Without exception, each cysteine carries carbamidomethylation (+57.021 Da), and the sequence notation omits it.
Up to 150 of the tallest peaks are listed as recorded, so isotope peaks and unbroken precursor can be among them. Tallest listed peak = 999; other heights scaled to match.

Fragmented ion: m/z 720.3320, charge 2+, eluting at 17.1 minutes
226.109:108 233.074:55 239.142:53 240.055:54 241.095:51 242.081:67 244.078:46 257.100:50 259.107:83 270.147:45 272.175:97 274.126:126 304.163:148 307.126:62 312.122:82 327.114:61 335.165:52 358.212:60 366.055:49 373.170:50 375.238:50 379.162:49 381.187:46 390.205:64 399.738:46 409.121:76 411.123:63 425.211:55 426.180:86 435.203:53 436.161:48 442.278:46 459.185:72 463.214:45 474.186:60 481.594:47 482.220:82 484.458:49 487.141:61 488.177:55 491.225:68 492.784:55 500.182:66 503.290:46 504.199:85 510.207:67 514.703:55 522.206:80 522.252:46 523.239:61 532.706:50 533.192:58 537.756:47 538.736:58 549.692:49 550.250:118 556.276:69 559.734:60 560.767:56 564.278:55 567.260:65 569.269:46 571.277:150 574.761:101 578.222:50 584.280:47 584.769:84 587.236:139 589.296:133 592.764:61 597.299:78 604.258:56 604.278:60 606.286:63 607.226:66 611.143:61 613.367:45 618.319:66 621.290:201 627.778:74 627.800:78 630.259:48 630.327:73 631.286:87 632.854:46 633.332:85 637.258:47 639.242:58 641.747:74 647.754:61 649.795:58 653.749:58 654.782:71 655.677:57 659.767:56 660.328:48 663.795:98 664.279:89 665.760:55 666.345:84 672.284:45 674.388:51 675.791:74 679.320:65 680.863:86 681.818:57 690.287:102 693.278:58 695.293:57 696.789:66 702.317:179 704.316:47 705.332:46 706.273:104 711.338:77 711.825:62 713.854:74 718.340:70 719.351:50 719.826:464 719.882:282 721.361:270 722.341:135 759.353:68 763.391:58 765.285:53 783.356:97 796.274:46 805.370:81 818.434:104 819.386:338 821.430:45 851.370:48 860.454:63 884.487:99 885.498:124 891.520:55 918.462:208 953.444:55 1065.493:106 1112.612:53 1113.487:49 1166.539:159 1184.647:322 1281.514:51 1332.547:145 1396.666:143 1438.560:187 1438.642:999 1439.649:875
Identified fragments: b2 = 274.13; y2 = 304.16; b4-H2O = 504.20; b4 = 522.21; y5-H2O = 571.28; y10-H2O^2 = 574.76; y5 = 589.30; y11-H2O^2 = 654.78; y11^2 = 663.80; b6-H2O = 704.32; precursor-NH3^2 = 711.83; y6 = 718.34; y7 = 819.39; b7 = 851.37; y8 = 918.46; y9 = 1065.49; y10 = 1166.54; precursor = 1439.65
Rank 1: LCTM(+15.99)VTEGEVER [firm]
Calculated mass: 1438.6432 Da
Bonds covered: 8 of 11
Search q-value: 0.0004

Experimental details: Proteolysis: trypsin. Instrument of acquisition: timsTOF Pro.